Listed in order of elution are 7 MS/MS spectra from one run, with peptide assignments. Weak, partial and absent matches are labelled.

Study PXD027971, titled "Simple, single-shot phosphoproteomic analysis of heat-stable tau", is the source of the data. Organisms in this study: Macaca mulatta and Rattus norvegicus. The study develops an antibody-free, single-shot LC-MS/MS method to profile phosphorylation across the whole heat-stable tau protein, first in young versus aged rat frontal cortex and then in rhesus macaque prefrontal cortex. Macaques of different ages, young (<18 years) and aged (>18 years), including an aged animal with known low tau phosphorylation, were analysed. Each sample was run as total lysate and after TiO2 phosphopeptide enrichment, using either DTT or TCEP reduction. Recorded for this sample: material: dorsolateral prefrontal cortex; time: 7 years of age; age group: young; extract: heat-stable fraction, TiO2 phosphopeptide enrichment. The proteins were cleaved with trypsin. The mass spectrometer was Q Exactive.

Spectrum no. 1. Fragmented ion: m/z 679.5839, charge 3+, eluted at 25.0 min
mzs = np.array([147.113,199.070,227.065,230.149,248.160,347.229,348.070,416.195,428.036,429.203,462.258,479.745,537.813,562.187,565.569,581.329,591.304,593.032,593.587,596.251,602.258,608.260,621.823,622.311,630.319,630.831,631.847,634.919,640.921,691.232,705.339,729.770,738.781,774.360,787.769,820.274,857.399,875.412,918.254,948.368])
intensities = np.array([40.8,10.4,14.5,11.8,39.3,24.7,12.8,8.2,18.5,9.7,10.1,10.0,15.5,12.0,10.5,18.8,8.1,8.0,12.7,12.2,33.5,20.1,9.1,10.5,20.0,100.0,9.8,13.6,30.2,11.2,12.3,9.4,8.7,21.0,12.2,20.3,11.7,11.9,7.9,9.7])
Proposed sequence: EDT[+79.9663]DHEEKTS[+79.9663]NEDVTK, 0.90; or EDT[+79.9663]DHEEKT[+79.9663]SNEDVTK, 0.10
Bond coverage: 6 of 15 | Protein's organism: Macaca mulatta
Assignments under the best match:
ion	m/z
y1+ +K	147.113
y2+ +T	248.160
y3+ +V	347.229
y4+ +D	462.258
y5+ +E	591.304
y6+ +N	705.339
y2-H2O+	230.149
y7-H3PO4+	774.360
y8-H3PO4+	875.412
b2-H2O+	227.065
b7-H2O+	918.254

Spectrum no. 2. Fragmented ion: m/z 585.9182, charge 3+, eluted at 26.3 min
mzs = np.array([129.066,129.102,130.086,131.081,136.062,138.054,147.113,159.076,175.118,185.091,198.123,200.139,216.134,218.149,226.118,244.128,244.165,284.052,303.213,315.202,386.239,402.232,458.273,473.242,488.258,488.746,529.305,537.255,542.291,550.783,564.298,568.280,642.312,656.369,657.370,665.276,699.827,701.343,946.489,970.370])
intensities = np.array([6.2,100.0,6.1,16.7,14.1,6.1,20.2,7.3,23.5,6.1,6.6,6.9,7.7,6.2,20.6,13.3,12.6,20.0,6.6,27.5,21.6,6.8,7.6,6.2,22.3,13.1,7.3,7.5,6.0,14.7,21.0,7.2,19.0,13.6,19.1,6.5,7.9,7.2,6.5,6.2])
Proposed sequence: ASTDNS[+79.9663]PSSKAEDAPAK, 0.98
Bond coverage: 7 of 16
Assignments:
ion	m/z
y1+ +K	147.113
y2+ +A	218.149
y3+ +P	315.202
y4+ +A	386.239
y7+ +AED	701.343
y11++	550.783
b2+ +AS	159.076
y1-H2O+	129.102
y1-NH3+	130.086
y2-H2O+	200.139
y13-H3PO4++	642.312
y14-H3PO4++	699.827
a2+	131.081

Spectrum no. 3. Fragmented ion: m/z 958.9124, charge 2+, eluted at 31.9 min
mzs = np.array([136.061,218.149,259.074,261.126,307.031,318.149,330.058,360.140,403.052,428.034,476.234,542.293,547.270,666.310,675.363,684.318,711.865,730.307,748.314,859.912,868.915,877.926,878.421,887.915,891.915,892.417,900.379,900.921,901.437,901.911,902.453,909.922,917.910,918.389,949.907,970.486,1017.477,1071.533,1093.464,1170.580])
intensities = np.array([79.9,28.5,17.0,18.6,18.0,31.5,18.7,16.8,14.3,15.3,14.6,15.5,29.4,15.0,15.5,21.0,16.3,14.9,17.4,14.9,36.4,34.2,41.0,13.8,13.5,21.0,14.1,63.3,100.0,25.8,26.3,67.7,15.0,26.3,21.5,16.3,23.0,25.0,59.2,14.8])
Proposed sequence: EM[+15.9949]EDKVTS[+79.9663]PEKAEEAK, 0.95; or EM[+15.9949]EDKVT[+79.9663]SPEKAEEAK, 0.05
Bond coverage: 5 of 15
Assignments under the best match:
ion	m/z
y2+ +AK	218.149
y4+ +EE	476.234
y5+ +A	547.270
y6+ +K	675.363
b6+	748.314
y9-H3PO4+	970.486
y10-H3PO4+	1071.533
b2-H2O+	259.074
b6-CH4SO+	684.318
b6-H2O+	730.307
b8-H3PO4+	918.389
p-H3PO4++	909.922
p-H2O++	949.907

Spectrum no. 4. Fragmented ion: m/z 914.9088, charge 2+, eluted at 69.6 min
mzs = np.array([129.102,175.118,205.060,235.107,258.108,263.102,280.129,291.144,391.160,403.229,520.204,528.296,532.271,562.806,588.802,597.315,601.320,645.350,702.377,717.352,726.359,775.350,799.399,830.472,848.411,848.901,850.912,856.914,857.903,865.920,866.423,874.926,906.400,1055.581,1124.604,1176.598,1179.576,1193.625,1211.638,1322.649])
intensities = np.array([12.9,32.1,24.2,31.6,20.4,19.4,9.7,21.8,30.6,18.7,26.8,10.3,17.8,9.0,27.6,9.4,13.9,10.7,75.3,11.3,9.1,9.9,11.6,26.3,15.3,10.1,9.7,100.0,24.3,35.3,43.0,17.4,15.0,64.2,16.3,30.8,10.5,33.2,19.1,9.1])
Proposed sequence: DFQESS[+79.9663]PQKGLEVER, 0.99
Bond coverage: 10 of 14
Assignments:
ion	m/z
y1+ +R	175.118
y3+ +VE	403.229
y4+ +E	532.271
y5+ +L	645.350
y6+ +G	702.377
y7+ +K	830.472
y9+ +PQ	1055.581
y9++	528.296
b2+ +DF	263.102
b3+ +Q	391.160
b4+ +E	520.204
y10-H3PO4+	1124.604
y10-H3PO4++	562.806
y11-H3PO4+	1211.638
y13-NH3++	775.350
a2+	235.107
p-H3PO4++	865.920
p-NH3++	906.400
int(QE)	258.108
p-H3PO4++ iso1	866.423

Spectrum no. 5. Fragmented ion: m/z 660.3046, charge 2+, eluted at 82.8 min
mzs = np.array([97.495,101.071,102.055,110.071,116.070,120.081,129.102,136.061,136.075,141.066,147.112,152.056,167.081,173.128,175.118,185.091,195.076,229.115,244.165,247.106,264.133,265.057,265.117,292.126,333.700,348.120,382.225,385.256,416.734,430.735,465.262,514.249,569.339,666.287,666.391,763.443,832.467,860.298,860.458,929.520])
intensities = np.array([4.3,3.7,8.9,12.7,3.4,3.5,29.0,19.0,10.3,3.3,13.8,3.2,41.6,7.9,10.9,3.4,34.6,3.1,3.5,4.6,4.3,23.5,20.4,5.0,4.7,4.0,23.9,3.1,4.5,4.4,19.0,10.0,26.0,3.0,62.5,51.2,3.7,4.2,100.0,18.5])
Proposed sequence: EYPS[+79.9663]PPPSPLR, 0.99
Bond coverage: 6 of 10
Assignments:
ion	m/z
y1+ +R	175.118
y3+ +PL	385.256
y5+ +PS	569.339
y6+ +P	666.391
y6++	333.700
y7+ +P	763.443
y7++	382.225
y9++ +PS[+79.9663]	514.249
y8-H3PO4+	832.467
y8-H3PO4++	416.734
y9-H3PO4+	929.520
y9-H3PO4++	465.262
a1+	102.055
a2+	265.117
int(PS-H2O)	167.081
int(PS)	185.091
int(PS[+79.9663])	265.057
Y immonium	136.075

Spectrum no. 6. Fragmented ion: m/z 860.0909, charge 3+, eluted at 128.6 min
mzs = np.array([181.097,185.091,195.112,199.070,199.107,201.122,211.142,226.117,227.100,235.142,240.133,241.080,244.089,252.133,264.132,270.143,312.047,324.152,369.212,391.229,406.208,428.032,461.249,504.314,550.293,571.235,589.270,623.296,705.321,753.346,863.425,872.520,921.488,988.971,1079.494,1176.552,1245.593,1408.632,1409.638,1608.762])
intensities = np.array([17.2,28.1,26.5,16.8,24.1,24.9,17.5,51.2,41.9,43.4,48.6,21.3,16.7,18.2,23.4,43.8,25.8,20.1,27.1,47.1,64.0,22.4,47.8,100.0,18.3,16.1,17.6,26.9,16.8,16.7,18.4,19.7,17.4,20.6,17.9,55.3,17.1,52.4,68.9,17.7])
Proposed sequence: VYKLPTAVSLYS[+79.9663]PTDEQSIMQK, 0.85; or VYKLPTAVS[+79.9663]LYSPTDEQSIMQK, 0.05
Bond coverage: 7 of 21
Assignments under the best match:
ion	m/z
y3+ +MQK	406.208
y7+	863.425
y9+ +TD	1079.494
y10+ +P	1176.552
b3+ +VYK	391.229
b4+ +L	504.314
b8+	872.520
y11-H3PO4++	623.296
y12-H3PO4+	1408.632
y14-H3PO4+	1608.762
y18-H3PO4++	988.971
a2+	235.142
int(PT-H2O)	181.097
int(PT)	199.107
int(SL)	201.122
int(LP)	211.142
int(PTA-H2O)	252.133
int(PTA)	270.143
int(PTAV)	369.212
int(PTDEQ)	571.235
y12-H3PO4+ iso1	1409.638

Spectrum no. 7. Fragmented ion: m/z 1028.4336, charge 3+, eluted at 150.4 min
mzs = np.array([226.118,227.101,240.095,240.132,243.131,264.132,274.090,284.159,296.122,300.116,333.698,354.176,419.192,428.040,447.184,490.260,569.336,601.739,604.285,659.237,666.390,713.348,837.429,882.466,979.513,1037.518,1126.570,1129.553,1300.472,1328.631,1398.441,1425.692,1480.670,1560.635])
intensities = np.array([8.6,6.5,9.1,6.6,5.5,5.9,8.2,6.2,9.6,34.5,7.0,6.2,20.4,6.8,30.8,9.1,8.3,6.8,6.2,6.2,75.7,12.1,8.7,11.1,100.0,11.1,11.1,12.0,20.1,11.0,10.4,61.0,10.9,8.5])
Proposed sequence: KTS[+79.9663]FDQDS[+79.9663]DVDIFPSDFPSEPPSLPR, 0.55; or KT[+79.9663]SFDQDS[+79.9663]DVDIFPSDFPSEPPSLPR, 0.30
Protein's organism: Macaca mulatta
Assignments under the best match:
ion	m/z
y5+	569.336
y6+ +P	666.390
y6++	333.698
y8+ +SE	882.466
y9+ +P	979.513
y9++	490.260
y10+ +F	1126.570
y12+ +SD	1328.631
y13+ +P	1425.692
y13++	713.348
b5+	659.237
b11+	1398.441
b11-H3PO4+	1300.472
int(EP)	227.101
int(PSD)	300.116
int(FPSD)	447.184